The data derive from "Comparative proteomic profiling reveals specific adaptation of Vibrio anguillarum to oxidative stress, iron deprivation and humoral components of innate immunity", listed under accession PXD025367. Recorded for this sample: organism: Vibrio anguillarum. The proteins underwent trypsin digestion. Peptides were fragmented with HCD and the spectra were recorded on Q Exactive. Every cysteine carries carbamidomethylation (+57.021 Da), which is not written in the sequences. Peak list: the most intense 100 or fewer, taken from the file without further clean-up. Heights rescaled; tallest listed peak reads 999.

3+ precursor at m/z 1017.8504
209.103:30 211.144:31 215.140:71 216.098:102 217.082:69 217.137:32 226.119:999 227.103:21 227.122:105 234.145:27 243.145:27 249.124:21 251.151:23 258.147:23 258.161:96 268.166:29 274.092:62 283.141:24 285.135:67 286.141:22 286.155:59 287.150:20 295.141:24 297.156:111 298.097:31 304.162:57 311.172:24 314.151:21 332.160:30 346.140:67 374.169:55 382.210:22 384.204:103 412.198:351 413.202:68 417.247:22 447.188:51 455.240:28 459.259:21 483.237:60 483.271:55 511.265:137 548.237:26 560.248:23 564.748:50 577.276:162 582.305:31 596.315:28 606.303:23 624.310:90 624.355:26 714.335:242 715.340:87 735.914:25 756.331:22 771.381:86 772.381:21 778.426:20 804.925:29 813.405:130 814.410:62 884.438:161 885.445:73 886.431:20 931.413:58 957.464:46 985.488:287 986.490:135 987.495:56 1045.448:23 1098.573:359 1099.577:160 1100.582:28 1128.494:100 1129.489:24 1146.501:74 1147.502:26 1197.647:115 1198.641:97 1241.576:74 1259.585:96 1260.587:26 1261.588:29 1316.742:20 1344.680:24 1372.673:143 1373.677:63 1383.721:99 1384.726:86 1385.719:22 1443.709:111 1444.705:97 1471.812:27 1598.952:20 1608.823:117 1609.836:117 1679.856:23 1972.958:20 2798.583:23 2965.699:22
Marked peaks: 226.119 [internal PQ] | 1098.573 [y9+] | 412.198 [internal PQW] | 985.488 [y8+] | 714.335 [y5+] | 577.276 [y4+] | 884.438 [y7+] | 1099.577 [y9+ 13C] | 1372.673 [b13+] | 511.265 [internal PQWV] | 986.490 [y8+ 13C] | 813.405 [y6+] | 1609.836 [y13+ 13C] | 1608.823 [y13+] | 1197.647 [y10+] | 1443.709 [b14+] | 297.156 [internal APQ] | 227.122 [internal PQ 13C] | 216.098 [b2+] | 1128.494 [b11-H2O+] | 1383.721 [y11+] | 1198.641 [y10+ 13C] | 1444.705 [b14+ 13C] | 1259.585 [b12+] | 624.310 [b6+] | 715.340 [y5+ 13C] | 1384.726 [y11+ 13C] | 771.381 [b7+] | 1241.576 [b12-H2O+] | 1146.501 [b11+] | 885.445 [y7+ 13C] | 215.140 [internal TL] | 413.202 [internal PQW 13C] | 285.135 [internal HF] | 1373.677 [b13+ 13C] | 814.410 [y6+ 13C] | 483.237 [internal APQW] | 286.155 [y2-H2O+] | 931.413 [b8+] | 304.162 [y2+] | 987.495 [y8+ 13C2] | 374.169 [b4+] | 564.748 [b11-H2O++] | 298.097 [internal HC] | 1261.588 [b12+ 13C2] | 804.925 [y13++] | 596.315 [a6+] | 455.240 [internal GIHF] | 1100.582 [y9+ 13C2] | 1147.502 [b11+ 13C] | 624.355 [internal PQWVL] | 1260.587 [b12+ 13C] | 1129.489 [b11-H2O+ 13C] | 1344.680 [a13+] | 1045.448 [b10+] | 1679.856 [y14+] | 251.151 [internal IH] | 606.303 [b6-H2O+] | 560.248 [y4-NH3+] | 286.141 [internal HF 13C] | 1385.719 [y11+ 13C2] | 417.247 [y3+] | 772.381 [b7+ 13C]
First choice: TNTGIHFCGGTLIAPQWVLTAVHCLER, probability 99%
Mods: only the fixed ones; Chemical formula: C135H211N39O38S2; Error: +2.5 ppm; Explained intensity: 83%; Bonds covered: 20 of 26; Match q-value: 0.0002; Observed mass: 3050.529 Da; Order taken from the database: T1-N2, T3-G4, I5-H6, P15-Q16, E26-R27